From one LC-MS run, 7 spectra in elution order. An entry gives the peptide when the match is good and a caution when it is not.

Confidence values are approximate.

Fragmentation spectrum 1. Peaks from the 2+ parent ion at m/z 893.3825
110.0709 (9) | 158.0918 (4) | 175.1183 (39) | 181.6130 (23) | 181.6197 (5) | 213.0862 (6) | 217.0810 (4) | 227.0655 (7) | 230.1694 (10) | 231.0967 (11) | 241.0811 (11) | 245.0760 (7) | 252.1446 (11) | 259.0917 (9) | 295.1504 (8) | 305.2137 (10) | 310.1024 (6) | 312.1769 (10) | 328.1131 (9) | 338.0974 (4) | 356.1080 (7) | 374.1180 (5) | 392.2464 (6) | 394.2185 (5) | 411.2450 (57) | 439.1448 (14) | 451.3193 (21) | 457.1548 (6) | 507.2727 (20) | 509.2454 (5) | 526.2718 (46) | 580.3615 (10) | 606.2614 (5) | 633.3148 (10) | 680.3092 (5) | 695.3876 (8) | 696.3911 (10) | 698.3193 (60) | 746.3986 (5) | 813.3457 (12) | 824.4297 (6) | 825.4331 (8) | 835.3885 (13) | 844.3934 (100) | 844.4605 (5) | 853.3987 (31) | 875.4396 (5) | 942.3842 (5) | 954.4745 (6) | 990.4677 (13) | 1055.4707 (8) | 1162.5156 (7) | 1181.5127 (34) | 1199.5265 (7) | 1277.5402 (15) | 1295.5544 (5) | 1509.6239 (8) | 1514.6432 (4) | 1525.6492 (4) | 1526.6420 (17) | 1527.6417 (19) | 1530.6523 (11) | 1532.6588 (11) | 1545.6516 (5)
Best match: (+304.21)-SDGS(+79.97)LEDGDDVHR
Reliability: 99%
Protein: Serine incorporator 1 (SERINC1, Q9NRX5)
Position in protein: 361-373
Annotated peaks: 175.1183 y1; 312.1769 y2; 411.2450 y3; 526.2718 y4; 698.3193 y6; 813.3457 y7; 942.3842 y8; 1055.4707 y9; 392.2464 b1; 507.2727 b2; 158.0918 y1-NH3; 295.1504 y2-NH3; 394.2185 y3-NH3; 509.2454 y4-NH3; 680.3092 y6-H2O; 1181.5127 y11-H3PO4; 633.3148 b4-H3PO4; 746.3986 b5-H3PO4; 875.4396 b6-H3PO4; 990.4677 b7-H3PO4; 1162.5156 b9-H3PO4; 1277.5402 b10-H3PO4; 217.0810 ED-CO internal; 227.0655 ED-H2O internal; 245.0760 ED internal; 110.0709 imm H; 305.2137 intact tag

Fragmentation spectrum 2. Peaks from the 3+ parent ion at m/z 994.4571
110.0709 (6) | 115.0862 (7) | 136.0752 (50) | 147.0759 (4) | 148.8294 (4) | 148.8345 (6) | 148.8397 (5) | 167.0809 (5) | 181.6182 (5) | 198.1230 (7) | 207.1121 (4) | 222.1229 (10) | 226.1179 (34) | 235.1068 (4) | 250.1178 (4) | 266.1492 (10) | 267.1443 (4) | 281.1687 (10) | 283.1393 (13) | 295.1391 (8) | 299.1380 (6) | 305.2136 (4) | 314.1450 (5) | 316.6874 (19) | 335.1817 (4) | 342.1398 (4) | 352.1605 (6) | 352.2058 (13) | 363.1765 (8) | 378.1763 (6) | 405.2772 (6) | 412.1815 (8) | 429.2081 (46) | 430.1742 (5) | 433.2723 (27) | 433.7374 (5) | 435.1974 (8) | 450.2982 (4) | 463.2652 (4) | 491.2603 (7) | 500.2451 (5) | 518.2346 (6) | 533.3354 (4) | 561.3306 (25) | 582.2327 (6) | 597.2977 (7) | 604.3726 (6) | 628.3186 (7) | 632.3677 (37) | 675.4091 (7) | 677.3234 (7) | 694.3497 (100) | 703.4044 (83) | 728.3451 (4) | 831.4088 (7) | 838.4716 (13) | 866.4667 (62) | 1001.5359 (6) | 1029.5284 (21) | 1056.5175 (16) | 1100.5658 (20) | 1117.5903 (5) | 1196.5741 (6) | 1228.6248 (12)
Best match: (+304.21)-QQAAYYAQTS(+79.97)PQGM(+15.99)PQHPPAPQGQ
Reliability: 85%
Also possible: (+304.21)-QQAAYYAQT(+79.97)SPQGM(+15.99)PQHPPAPQGQ, 15%
Protein: Far upstream element-binding protein 1 (FUBP1, Q96AE4)
Position in protein: 621-644
Annotated peaks for the first candidate: 147.0759 y1; 429.2081 y4; 500.2451 y5; 597.2977 y6; 694.3497 y7; 831.4088 y8; 1056.5175 y10; 433.2723 b1; 561.3306 b2; 632.3677 b3; 703.4044 b4; 866.4667 b5; 1029.5284 b6; 1100.5658 b7; 1228.6248 b8; 314.1450 y3-H2O; 412.1815 y4-NH3; 677.3234 y7-NH3; 1196.5741 y12-CH4SO; 405.2772 a1; 533.3354 a2; 604.3726 a3; 675.4091 a4; 838.4716 a5; 1001.5359 a6; 198.1230 PQ-CO internal; 207.1121 AY-CO internal; 226.1179 PQ internal; 235.1068 AY internal; 266.1492 PPA internal; 283.1393 PQG internal; 363.1765 PQH internal; 430.1742 PQGM(+15.99) internal; 491.2603 PPAPQ internal; 628.3186 PQHPPA internal; 110.0709 imm H; 136.0752 imm Y; 305.2136 intact tag

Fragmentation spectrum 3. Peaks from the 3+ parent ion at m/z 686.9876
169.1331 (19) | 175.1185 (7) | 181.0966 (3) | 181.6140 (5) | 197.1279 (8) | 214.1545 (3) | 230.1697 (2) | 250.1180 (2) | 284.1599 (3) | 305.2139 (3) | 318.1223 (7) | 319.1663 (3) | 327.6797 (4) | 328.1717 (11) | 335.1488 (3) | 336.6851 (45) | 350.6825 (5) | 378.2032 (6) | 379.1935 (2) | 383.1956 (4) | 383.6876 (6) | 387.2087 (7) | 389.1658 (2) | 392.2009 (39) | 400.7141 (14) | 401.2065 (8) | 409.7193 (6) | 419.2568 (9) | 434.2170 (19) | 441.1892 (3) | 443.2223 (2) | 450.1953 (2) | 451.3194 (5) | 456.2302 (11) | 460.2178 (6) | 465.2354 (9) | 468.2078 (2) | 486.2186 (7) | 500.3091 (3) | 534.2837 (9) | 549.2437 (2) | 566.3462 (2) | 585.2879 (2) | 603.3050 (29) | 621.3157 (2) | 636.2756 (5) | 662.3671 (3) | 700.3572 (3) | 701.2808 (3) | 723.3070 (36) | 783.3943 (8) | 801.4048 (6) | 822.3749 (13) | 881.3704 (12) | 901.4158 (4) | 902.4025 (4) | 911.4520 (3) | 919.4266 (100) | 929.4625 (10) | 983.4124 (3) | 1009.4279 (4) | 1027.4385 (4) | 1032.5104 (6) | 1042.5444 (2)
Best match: (+304.21)-NDS(+79.97)PTQIPVSSDVC(+57.02)R
Reliability: 99%
Protein: TBC1 domain family member 15 (TBC1D15, Q8TC07)
Position in protein: 673-687
Annotated peaks: 175.1185 y1; 335.1488 y2; 434.2170 y3; 549.2437 y4; 636.2756 y5; 723.3070 y6; 822.3749 y7; 919.4266 y8; 460.2178 y8^2+; 1032.5104 y9; 419.2568 b1; 534.2837 b2; 701.2808 b3; 1027.4385 b6; 318.1223 y2-NH3; 901.4158 y8-H2O; 902.4025 y8-NH3; 603.3050 b3-H3PO4; 700.3572 b4-H3PO4; 801.4048 b5-H3PO4; 881.3704 b5-H2O; 929.4625 b6-H3PO4; 1009.4279 b6-H2O; 1042.5444 b7-H3PO4; 169.1331 PV-CO internal; 197.1279 PV internal; 284.1599 PVS internal; 389.1658 VSSD internal; 486.2186 PVSSD internal; 585.2879 PVSSDV internal; 305.2139 intact tag

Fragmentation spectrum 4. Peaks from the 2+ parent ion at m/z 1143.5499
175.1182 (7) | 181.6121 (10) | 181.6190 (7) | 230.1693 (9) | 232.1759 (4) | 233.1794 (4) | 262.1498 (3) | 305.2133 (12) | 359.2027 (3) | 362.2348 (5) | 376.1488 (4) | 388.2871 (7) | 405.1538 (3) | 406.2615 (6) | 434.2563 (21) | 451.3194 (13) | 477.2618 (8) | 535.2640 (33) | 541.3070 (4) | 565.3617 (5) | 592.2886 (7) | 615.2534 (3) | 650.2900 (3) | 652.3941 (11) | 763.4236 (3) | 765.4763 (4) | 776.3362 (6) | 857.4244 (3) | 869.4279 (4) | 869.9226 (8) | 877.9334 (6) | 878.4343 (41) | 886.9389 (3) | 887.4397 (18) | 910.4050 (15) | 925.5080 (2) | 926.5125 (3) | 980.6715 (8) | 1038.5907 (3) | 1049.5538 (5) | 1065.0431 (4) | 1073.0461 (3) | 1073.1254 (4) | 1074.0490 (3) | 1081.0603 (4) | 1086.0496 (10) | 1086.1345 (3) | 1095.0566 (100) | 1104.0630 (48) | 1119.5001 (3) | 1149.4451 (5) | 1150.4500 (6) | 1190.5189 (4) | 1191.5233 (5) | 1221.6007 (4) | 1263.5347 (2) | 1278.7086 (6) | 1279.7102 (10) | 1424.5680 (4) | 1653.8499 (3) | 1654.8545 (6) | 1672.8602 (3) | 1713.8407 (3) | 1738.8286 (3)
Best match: (+304.21)-EPPTIRPNS(+79.97)PYDLC(+57.02)SR
Reliability: 80%
Also possible: (+304.21)-EPPT(+79.97)IRPNSPYDLC(+57.02)SR, 10%
Protein: Ubiquitin carboxyl-terminal hydrolase 28 (USP28, Q96RU2)
Position in protein: 1045-1060
Annotated peaks for the first candidate: 175.1182 y1; 262.1498 y2; 535.2640 y4; 650.2900 y5; 910.4050 y7; 434.2563 b1; 405.1538 y3-NH3; 1190.5189 y10-H3PO4; 877.9334 y15-H3PO4^2+; 1278.7086 b9-H3PO4; 1653.8499 b12-H3PO4; 406.2615 a1; 305.2133 intact tag; 1191.5233 y10-H3PO4 13C; 1279.7102 b9-H3PO4 13C

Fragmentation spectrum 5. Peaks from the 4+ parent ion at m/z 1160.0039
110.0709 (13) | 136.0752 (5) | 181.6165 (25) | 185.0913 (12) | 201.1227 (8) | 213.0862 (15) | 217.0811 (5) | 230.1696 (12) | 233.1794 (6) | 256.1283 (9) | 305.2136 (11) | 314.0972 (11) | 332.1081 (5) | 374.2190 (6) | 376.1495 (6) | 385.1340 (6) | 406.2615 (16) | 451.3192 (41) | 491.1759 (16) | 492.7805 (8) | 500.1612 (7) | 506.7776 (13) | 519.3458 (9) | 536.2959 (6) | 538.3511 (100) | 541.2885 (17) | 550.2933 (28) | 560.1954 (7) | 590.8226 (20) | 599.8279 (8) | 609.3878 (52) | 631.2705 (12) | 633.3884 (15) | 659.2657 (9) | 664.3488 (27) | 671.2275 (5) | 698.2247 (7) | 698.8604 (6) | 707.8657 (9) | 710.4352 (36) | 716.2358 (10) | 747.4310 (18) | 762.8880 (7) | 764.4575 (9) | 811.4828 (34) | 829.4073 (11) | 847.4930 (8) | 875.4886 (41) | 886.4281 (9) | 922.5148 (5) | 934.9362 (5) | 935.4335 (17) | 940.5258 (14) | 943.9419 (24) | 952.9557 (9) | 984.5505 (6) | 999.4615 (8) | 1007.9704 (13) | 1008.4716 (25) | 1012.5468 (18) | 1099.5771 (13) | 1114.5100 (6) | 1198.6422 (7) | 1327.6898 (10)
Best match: (+304.21)-TINNQHSVESQDNDQPDYDS(+79.97)VAS(+79.97)DEDTDLETTASK(+304.21)
Reliability: 30%
Also possible: (+304.21)-TINNQHSVESQDNDQPDYDSVAS(+79.97)DEDT(+79.97)DLETTASK(+304.21), 15%; (+304.21)-TINNQHSVESQDNDQPDYDS(+79.97)VASDEDT(+79.97)DLETTASK(+304.21), 15%; (+304.21)-TINNQHSVESQDNDQPDY(+79.97)DS(+79.97)VASDEDTDLETTASK(+304.21), 15%; something unlisted, 25%
Annotated peaks for the first candidate: 451.3192 y1; 538.3511 y2; 609.3878 y3; 710.4352 y4; 811.4828 y5; 940.5258 y6; 406.2615 b1; 519.3458 b2; 633.3884 b3; 747.4310 b4; 875.4886 b5; 1012.5468 b6; 506.7776 b6^2+; 1099.5771 b7; 550.2933 b7^2+; 1198.6422 b8; 599.8279 b8^2+; 1327.6898 b9; 664.3488 b9^2+; 707.8657 b10^2+; 829.4073 b12^2+; 886.4281 b13^2+; 943.9419 b14^2+; 1007.9704 b15^2+; 922.5148 y6-H2O; 541.2885 b7-H2O^2+; 590.8226 b8-H2O^2+; 698.8604 b10-H2O^2+; 762.8880 b11-H2O^2+; 934.9362 b14-H2O^2+; 935.4335 b14-NH3^2+; 999.4615 b15-NH3^2+; 847.4930 a5; 984.5505 a6; 185.0913 PD-CO internal; 213.0862 PD internal; 217.0811 ES internal; 314.0972 DTD-H2O internal; 332.1081 DTD internal; 376.1495 PDY internal; 491.1759 PDYD internal; 110.0709 imm H; 136.0752 imm Y; 305.2136 intact tag; 1008.4716 b15^2+ 13C

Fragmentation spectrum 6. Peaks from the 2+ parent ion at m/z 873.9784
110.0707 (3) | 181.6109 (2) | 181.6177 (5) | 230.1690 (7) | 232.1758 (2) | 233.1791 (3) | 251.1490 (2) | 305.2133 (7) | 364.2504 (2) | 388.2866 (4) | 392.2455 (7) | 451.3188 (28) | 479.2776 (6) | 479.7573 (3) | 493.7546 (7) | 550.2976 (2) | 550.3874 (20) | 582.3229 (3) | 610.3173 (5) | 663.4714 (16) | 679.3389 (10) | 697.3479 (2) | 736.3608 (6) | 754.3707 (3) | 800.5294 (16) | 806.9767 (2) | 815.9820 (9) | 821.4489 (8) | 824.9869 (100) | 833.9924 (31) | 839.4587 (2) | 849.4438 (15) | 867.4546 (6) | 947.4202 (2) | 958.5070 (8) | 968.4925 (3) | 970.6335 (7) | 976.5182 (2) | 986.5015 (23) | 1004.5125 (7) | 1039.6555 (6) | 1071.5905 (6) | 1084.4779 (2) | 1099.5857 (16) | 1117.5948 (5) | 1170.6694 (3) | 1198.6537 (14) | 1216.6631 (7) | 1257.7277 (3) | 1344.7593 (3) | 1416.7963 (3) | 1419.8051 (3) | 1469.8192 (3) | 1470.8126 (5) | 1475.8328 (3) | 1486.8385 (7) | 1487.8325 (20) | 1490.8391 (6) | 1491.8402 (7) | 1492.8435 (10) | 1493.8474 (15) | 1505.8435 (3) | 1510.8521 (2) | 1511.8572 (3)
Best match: (+304.21)-SSMS(+79.97)GLHLVK(+304.21)
Reliability: 99%
Protein: Acetyl-CoA carboxylase 1 (ACACA, Q13085)
Position in protein: 77-86
Annotated peaks: 451.3188 y1; 550.3874 y2; 663.4714 y3; 800.5294 y4; 970.6335 y6; 392.2455 b1; 479.2776 b2; 610.3173 b3; 947.4202 b6; 1084.4779 b7; 1039.6555 y7-H3PO4; 1257.7277 y9-H3PO4; 679.3389 b4-H3PO4; 736.3608 b5-H3PO4; 849.4438 b6-H3PO4; 986.5015 b7-H3PO4; 493.7546 b7-H3PO4^2+; 1099.5857 b8-H3PO4; 550.2976 b8-H3PO4^2+; 1198.6537 b9-H3PO4; 364.2504 a1; 582.3229 a3; 824.9869 precursor-H3PO4^2+; 251.1490 LH internal; 110.0707 imm H; 305.2133 intact tag

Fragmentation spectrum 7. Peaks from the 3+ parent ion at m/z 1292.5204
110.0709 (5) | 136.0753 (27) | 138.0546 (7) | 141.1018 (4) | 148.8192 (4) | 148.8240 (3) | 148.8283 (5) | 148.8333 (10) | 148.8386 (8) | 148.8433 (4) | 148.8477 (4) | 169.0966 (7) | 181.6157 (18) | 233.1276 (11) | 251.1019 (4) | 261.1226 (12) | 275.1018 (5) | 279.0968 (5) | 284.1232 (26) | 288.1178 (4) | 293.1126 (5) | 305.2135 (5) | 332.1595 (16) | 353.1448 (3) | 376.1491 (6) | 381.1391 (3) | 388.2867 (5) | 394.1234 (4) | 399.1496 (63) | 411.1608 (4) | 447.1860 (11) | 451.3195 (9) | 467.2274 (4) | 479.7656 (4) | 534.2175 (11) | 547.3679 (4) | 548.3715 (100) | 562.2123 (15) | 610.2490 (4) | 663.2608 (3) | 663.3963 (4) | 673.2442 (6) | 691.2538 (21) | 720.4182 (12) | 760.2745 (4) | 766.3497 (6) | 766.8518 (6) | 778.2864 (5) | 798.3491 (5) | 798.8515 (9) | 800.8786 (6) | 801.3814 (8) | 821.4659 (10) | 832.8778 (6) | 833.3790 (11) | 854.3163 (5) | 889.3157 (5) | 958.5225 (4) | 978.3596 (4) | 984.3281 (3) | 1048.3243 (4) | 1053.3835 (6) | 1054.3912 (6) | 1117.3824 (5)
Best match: (+42.01)-SYPADDYESEAAYDPYAYPS(+79.97)DYDM(+15.99)HTGDPK(+304.21)
Reliability: 80%
Also possible: something unlisted, 20%
Annotated peaks: 451.3195 y1; 548.3715 y2; 663.3963 y3; 720.4182 y4; 821.4659 y5; 958.5225 y6; 479.7656 y6^2+; 293.1126 b2; 691.2538 b6; 854.3163 b7; 832.8778 y12-H3PO4^2+; 275.1018 b2-H2O; 673.2442 b6-H2O; 663.2608 a6; 284.1232 PAD internal; 288.1178 SEA internal; 332.1595 YPA internal; 376.1491 YDP internal; 394.1234 DDY internal; 399.1496 PADD internal; 411.1608 HTGD internal; 447.1860 YPAD internal; 562.2123 PADDY internal; 110.0709 imm H; 136.0753 imm Y; 305.2135 intact tag; 833.3790 y12-H3PO4^2+ 13C

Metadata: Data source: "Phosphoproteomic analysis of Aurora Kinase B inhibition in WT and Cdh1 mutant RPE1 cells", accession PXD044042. The sample derives from Homo sapiens. Conditions of this sample: strain: RPE1; material: cells; tmt mix: wild type and Cdh1 mutant, barasertib and untreated. Enzyme used for proteolysis: trypsin. Fragmentation by HCD; spectra measured on Orbitrap Eclipse.